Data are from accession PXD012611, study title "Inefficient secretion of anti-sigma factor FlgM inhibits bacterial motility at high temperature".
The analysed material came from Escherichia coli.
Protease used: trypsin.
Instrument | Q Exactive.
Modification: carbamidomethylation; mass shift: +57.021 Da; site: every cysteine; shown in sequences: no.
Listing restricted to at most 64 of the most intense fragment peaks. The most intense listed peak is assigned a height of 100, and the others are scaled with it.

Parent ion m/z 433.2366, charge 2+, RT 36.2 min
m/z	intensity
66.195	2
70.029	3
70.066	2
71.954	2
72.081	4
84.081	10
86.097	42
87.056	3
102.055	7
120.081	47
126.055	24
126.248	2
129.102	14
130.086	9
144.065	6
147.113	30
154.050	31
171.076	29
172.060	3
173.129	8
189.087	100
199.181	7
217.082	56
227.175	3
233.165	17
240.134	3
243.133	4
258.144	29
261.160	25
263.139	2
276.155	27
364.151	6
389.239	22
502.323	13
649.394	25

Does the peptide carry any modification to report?
No modifications to list.

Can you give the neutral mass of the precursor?
Using (m/z − 1.00728) × 2, the mass is 864.459 Da.

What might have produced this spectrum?
SEFLIEK 0.99

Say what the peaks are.
m/z 84.081: imm(K-NH3)
m/z 86.097: imm(L/I)
m/z 102.055: imm(E)
m/z 120.081: imm(F)
m/z 129.102: y1-H2O
m/z 130.086: y1-NH3
m/z 147.113: y1
m/z 189.087: a2
m/z 199.181: int(LI-CO)
m/z 217.082: b2
m/z 227.175: int(LI)
m/z 233.165: int(FL-CO)
m/z 243.133: int(IE)
m/z 258.144: y2-H2O
m/z 261.160: int(FL)
m/z 276.155: y2
m/z 364.151: b3
m/z 389.239: y3
m/z 502.323: y4
m/z 649.394: y5

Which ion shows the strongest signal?
The ion a2 gives the peak at m/z 189.087; it corresponds to the first 2 residues (SE), charge 1+, minus CO.

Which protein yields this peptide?
Acetyl-coenzyme A carboxylase carboxyl transferase subunit beta (accD, P0A9Q6), residues 248 to 254.

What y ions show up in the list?
y1, y2, y3, y4 and y5.

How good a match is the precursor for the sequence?
Theory gives m/z 433.2369; the error is then -0.7 ppm.